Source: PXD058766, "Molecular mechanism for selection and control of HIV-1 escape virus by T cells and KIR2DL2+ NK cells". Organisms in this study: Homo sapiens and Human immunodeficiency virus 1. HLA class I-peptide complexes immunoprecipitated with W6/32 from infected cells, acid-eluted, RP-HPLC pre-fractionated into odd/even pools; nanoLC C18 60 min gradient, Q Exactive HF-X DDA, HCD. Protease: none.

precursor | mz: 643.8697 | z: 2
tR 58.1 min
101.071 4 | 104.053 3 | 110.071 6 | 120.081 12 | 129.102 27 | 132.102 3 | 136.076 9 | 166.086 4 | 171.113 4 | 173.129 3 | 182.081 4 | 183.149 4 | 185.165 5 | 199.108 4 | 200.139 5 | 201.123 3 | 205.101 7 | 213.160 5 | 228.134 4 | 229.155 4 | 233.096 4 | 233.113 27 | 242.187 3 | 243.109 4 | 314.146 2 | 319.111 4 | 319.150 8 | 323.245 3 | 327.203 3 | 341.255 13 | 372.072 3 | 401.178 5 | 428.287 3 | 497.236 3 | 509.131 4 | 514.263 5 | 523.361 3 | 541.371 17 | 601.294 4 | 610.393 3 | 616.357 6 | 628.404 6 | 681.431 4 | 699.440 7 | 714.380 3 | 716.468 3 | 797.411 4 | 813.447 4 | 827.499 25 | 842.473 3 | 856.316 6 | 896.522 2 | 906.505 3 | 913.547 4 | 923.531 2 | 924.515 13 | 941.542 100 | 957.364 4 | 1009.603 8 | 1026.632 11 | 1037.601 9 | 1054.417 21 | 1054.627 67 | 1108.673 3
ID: KLVSLSAQNLVD
Conf.: 99%
Modified residues: none | Chemical formula: C56H99N15O19 | Monoisotopic mass: 1285.7242 Da | Mass error: +0.5 ppm | Matched intensity: 65% | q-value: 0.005 | Protein: Cathepsin S (CTSS, P25774) | Residues: 158-169 | Protein's organism: Homo sapiens | Neutral mass: 1285.725 Da
What each peak is:
101.071 → imm(Q)
173.129 → SL-CO internal
185.165 → LV-CO internal
200.139 → NL-CO internal
201.123 → SL internal
213.160 → LV internal
228.134 → NL internal
233.113 → y2
242.187 → b2
243.109 → QN internal
314.146 → AQN internal
323.245 → b3-H2O
327.203 → NLV internal
341.255 → b3
401.178 → SAQN internal
428.287 → b4
523.361 → b5-H2O
541.371 → b5
610.393 → b6-H2O
628.404 → b6
681.431 → b7-H2O
699.440 → b7
827.499 → b8
913.547 → a9
923.531 → b9-H2O
924.515 → b9-NH3
941.542 → b9
1026.632 → a10
1037.601 → b10-NH3
1054.627 → b10